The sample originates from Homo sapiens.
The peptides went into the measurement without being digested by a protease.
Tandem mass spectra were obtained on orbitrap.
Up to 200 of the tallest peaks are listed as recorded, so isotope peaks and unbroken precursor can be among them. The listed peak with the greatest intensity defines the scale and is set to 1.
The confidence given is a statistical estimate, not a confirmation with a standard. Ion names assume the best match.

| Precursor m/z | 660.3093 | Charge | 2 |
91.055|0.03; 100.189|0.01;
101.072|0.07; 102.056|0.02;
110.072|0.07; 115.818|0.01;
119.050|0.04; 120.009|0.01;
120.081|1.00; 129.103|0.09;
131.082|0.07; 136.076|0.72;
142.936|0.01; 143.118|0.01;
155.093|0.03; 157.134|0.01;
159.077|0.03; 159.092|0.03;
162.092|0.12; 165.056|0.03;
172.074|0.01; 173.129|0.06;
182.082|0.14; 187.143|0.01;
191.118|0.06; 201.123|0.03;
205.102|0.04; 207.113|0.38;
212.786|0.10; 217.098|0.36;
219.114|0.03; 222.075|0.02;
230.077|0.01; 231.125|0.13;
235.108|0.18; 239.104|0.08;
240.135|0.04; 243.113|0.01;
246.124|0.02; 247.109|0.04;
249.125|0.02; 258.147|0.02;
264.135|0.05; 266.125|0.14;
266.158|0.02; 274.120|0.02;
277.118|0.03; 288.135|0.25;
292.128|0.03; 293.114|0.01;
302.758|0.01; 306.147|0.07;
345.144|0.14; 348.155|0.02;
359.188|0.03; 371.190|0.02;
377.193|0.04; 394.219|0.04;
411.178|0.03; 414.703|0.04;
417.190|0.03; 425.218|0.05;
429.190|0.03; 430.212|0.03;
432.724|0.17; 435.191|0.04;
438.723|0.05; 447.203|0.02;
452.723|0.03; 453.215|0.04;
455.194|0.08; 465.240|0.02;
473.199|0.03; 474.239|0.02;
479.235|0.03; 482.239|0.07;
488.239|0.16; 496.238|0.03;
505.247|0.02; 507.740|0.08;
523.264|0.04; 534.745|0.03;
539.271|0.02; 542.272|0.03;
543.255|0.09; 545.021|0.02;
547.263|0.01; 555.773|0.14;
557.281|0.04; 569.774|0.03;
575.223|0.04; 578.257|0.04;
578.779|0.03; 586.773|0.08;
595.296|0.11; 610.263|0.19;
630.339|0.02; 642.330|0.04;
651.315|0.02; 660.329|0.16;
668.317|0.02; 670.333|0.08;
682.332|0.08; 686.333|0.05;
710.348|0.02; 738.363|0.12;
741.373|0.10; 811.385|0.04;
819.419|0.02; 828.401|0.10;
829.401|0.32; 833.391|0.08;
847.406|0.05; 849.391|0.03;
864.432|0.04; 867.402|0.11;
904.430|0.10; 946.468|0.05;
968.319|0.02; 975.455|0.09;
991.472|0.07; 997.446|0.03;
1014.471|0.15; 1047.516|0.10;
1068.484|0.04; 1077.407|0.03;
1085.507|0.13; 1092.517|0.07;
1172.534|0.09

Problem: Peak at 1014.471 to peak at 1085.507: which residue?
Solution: The residue matching the gap of 71.036 is alanine (A), residue mass 71.037.

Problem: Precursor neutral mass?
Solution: Using (m/z − 1.00728) × 2, the mass is 1318.604 Da.

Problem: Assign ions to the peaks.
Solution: 182.082 [y1 +Y], 345.144 [y2 +Y], 473.199 [y3 +Q], 610.263 [y4 +H], 738.363 [y5 +K], 867.402 [y6 +E], 1014.471 [y7 +F], 507.740 [y7^2], 1085.507 [y8 +A], 543.255 [y8^2], 1172.534 [y9 +S], 586.773 [y9^2], 235.108 [b2 +FS], 306.147 [b3 +A], 453.215 [b4 +F], 710.348 [b6 +EK], 847.406 [b7 +H], 975.455 [b8 +Q], 488.239 [b8^2], 569.774 [b9^2 +Y], 455.194 [y3-H2O], 849.391 [y6-H2O], 997.446 [y7-NH3], 1068.484 [y8-NH3], 534.745 [y8-NH3^2], 578.257 [y9-NH3^2], 217.098 [b2-H2O], 288.135 [b3-H2O], 829.401 [b7-H2O], 479.235 [b8-H2O^2], 207.113 [a2], 425.218 [a4], 819.419 [a7], 651.315 [prec-H2O^2], 131.082 [internal SA-CO], 159.077 [internal SA], 191.118 [internal AF-CO], 219.114 [internal AF], 240.135 [internal EK-H2O], 249.125 [internal FE-CO], 258.147 [internal EK], 264.135 [internal QY-CO], 266.125 [internal HQ], 277.118 [internal FE], 292.128 [internal QY], 348.155 [internal AFE], 394.219 [internal KHQ], 429.190 [internal HQY], 435.191 [internal SAFE], 523.264 [internal EKHQ], 542.272 [internal FEKH], 557.281 [internal KHQY], 101.072 [Q immonium], 102.056 [E immonium], 110.072 [H immonium], 120.081 [F immonium], 136.076 [Y immonium]

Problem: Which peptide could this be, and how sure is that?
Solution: FSAFEKHQYY, probability 0.99

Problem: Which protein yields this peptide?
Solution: General transcription factor IIF subunit 2 (GTF2F2, P13984), residues 188 to 197.

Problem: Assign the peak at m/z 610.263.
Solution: m/z 610.263 = y4; the last 4 residues (HQYY), charge 1+.